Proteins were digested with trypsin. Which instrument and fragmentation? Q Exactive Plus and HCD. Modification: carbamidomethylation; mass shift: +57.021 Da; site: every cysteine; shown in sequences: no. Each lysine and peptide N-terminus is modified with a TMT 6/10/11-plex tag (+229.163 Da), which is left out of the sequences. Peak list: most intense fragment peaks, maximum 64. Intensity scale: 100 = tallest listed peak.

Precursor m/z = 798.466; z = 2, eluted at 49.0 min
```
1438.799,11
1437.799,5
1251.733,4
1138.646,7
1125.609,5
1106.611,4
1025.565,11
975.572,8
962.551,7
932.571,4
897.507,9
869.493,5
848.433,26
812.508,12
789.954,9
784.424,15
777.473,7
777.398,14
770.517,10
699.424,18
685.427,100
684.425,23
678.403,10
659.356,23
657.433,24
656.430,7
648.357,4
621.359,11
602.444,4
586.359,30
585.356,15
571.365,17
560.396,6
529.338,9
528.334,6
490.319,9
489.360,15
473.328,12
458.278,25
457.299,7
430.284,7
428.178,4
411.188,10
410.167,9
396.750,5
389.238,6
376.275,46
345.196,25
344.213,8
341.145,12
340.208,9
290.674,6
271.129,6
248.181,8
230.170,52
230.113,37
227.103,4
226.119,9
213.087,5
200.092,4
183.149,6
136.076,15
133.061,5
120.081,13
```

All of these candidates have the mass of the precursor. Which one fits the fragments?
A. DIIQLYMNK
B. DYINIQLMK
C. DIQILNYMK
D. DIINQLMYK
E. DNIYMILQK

Answer: A

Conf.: 99%
Fragment annotation: y1 at 376.28; y2 at 490.32; y3 at 621.36; y4 at 784.42; y5 at 897.51; y6 at 1025.57; y7 at 1138.65; y8 at 1251.73; b1 at 345.20; b2 at 458.28; b3 at 571.37; b4 at 699.42; b5 at 812.51; b6 at 975.57; b7 at 1106.61; a2 at 430.28; parent-NH3++ at 789.95; Y immonium at 136.08; whole tag at 230.17